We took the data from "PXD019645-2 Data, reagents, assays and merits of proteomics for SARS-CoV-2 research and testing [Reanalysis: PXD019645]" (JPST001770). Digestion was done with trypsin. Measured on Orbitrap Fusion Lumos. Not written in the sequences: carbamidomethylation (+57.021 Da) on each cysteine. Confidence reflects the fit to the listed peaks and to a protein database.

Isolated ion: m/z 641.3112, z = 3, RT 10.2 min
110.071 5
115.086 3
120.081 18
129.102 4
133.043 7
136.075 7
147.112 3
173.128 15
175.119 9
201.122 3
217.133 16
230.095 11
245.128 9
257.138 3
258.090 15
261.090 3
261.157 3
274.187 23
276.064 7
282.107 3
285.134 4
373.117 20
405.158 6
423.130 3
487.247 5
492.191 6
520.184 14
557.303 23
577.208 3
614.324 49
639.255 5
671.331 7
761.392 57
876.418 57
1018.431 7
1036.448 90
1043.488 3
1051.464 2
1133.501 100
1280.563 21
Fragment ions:
mz,ion
147.11,y1
261.16,y2
487.25,y4
671.33,y6
1043.49,y9
201.12,b2
129.10,y1-H2O
173.13,a2
136.08,imm. Y
Call: SLYESWLEKDPSPENK
P(correct): 90%
Formula: C86H128N20O30
Calculated mass: 1920.9105 Da
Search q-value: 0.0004
Precursor neutral mass: 1920.912 Da
Probably mixed in: FPCDFGPGEVR (2+), giving y1 175.12, b2 245.13, y2 274.19, b3 405.16, b4 520.18, y5 557.30, y6 614.32, y7 761.39, y8 876.42, y9 1036.45, y10 1133.50